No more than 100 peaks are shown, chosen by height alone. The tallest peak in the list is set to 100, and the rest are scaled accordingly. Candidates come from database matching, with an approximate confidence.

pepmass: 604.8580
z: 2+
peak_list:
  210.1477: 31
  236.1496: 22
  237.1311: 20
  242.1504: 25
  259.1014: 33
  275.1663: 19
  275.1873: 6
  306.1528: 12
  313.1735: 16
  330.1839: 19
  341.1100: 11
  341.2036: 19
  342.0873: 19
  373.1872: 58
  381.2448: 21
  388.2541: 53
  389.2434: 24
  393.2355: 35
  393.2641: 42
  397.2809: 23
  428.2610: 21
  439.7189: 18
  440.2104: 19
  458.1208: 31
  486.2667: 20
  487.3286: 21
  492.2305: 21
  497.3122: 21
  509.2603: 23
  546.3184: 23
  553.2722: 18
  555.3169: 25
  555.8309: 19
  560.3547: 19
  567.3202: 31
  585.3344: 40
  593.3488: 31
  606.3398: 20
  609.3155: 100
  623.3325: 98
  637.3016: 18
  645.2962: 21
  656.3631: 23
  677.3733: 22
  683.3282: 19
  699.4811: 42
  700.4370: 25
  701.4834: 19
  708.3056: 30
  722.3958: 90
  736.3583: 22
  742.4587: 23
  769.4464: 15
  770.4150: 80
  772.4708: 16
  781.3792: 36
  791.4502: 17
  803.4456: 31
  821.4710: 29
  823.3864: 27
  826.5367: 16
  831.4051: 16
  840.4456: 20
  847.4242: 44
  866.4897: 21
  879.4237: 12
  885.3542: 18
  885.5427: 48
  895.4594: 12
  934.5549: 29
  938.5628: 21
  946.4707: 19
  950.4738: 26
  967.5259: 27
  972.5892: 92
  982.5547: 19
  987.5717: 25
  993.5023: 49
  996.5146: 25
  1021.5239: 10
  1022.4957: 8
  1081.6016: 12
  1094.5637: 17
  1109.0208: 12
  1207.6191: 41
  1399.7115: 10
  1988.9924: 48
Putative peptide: VHSWVLVLAGK (99%)
Modifications: none; Formula: C58H93N15O13; Monoisotopic mass: 1207.7077 Da; Precursor mass error: -5.2 ppm; Cleavages seen: 8 of 10; Taxon: Mus musculus; Observed mass: 1207.701 Da; Order not fixed by the main ion series: A9-K11
Assignments: y3 (275.17) | y4 (388.25) | y5 (487.33) | y7 (699.48) | y8 (885.54) | y9 (972.59) | y10²⁺ (555.32) | b2 (237.13) | b5 (609.32) | b6 (722.40) | b7 (821.47) | b8 (934.55) | y10-H2O²⁺ (546.32) | b3-H2O (306.15) | b4-H2O (492.23) | b7-H2O (803.45) | b9-H2O (987.57) | internal-LAG (242.15) | internal-SWV (373.19) | internal-LVLA (397.28)

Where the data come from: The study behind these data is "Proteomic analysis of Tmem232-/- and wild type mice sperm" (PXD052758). Sample origin: Mus musculus. Conditions of this sample: material: sperm from caudal epididymis; time: 8 weeks old; multiplexed genotypes: Tmem232 knockout and wild type. The proteins were cleaved with trypsin. Acquired on timsTOF Pro. The peak lists were processed by MaxQuant, which moves fragments of known charge to their 1+ m/z.